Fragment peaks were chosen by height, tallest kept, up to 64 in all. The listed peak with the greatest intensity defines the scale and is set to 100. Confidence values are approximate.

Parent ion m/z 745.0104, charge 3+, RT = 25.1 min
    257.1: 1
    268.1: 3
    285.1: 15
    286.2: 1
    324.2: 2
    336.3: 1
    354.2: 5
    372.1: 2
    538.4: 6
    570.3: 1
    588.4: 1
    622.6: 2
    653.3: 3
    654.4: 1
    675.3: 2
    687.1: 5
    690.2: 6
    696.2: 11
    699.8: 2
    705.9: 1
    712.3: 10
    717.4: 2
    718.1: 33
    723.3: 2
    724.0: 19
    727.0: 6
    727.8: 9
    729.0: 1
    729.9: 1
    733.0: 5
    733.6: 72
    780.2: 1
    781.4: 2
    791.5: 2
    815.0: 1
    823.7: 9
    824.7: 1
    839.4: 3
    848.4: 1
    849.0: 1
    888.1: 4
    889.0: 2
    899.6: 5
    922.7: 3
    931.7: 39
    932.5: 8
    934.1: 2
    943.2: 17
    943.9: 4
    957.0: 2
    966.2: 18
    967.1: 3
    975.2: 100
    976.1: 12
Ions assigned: y4 at 538.4; y5 +D at 653.3; y6 +K at 781.4; y10^2 at 622.6; y14^2 at 823.7; y15^2 +E at 888.1; y16^2 +S at 931.7; y17^2 +S at 975.2; y18^3 +H at 696.2; b2 +FH at 285.1; b3 +S at 372.1; b6 +SES at 675.3; b13^2 at 727.0; y17-H2O^2 at 966.2; b3-H2O at 354.2; b13-H2O^2 at 718.1; y5 iso1 at 654.4
What it could be: {"FHSSESGEEM(ox)TTLKDYVTR": "99%"}
Mods: oxidation on M10 | Mass error: +4.0 ppm | From protein: Heat shock protein 83 (HSP83, P12861) | Measured neutral mass: 2232.009 Da

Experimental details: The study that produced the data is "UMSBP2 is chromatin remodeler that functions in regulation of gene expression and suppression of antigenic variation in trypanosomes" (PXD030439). The sample derives from Trypanosoma brucei. The study examines whether the Trypanosoma brucei zinc-finger protein UMSBP2 acts as a chromatin remodeler. Proteins binding UMSBP2 were captured from cell lysate on an affinity column carrying UMSBP2, eluted with high salt, separated by SDS-PAGE, and gel bands were identified by LC-MS/MS. Sample details: material: cell lysate; treatment: affinity pull-down with TbUMSBP2 bait; extract: high-salt eluate, SDS-PAGE gel band, tryptic digest. Protein digestion was performed with trypsin. Mass spectrometer LTQ Orbitrap, fragmentation CID. Low-resolution MS/MS; allow 0.5 m/z on fragment masses.